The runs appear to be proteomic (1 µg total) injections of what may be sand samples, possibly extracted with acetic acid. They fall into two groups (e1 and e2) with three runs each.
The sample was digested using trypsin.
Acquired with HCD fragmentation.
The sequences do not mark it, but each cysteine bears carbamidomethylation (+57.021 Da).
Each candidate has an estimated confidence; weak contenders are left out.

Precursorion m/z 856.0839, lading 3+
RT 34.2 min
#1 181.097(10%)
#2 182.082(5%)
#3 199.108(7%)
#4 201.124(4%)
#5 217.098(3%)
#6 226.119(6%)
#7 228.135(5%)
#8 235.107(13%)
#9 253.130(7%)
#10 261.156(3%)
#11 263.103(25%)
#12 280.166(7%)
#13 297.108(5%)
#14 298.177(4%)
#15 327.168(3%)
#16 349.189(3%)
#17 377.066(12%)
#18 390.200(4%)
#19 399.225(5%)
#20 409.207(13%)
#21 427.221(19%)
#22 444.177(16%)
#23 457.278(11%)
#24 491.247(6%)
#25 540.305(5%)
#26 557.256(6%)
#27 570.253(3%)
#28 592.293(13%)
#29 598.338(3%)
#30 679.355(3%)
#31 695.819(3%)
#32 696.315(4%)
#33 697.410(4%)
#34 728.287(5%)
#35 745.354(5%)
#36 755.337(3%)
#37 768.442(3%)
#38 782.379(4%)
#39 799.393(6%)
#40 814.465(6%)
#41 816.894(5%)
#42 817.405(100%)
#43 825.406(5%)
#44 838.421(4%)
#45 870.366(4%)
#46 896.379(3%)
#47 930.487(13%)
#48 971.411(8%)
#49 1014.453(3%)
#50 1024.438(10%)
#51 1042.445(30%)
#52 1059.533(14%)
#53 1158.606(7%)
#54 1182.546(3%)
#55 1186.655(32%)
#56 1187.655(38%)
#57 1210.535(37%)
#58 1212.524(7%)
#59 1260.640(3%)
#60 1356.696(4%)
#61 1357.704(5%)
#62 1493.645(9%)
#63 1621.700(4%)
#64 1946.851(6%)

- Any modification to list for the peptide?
  Nope.

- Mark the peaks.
  y3 at 261.156, y4 at 390.200, y5 at 491.247, y6 at 592.293, y8 at 817.405, y8(2+) at 409.207, y9 at 930.487, y10 at 1059.533, y11 at 1158.606, y13 at 1356.696, b8 at 755.337, b9 at 870.366, b10 at 971.411, b11 at 1042.445, b12(2+) at 570.253, b13 at 1210.535, y8-H2O at 799.393, b11-H2O at 1024.438, b15-H2O(2+) at 695.819, b16-H2O(2+) at 745.354, a11 at 1014.453, a13 at 1182.546, int(PT-H2O) at 181.097, int(PT) at 199.108, int(IS) at 201.124, int(PQ) at 226.119, int(PTV-H2O) at 280.166, int(PTV) at 298.177, int(PQT) at 327.168, int(PTVE) at 427.221, int(PTVEI) at 540.305, int(PQTTE) at 557.256, b15-H2O(2+) 13C at 696.315, y13 13C at 1357.704

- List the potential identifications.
  GSGISESHDTAPAPTVEIPQTTEGGK (0.99)

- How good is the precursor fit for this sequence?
  Theory gives m/z 856.0804; the error is then +4.1 ppm.

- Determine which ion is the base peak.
  That peak, m/z 817.405, is y8: the last 8 residues (PQTTEGGK), charge 1+.

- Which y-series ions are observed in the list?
  y3, y4, y5, y6, y8, y9, y10, y11 and y13.

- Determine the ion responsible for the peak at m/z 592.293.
  You are looking at y6 at m/z 592.293, which corresponds to the last 6 residues (TTEGGK), charge 1+.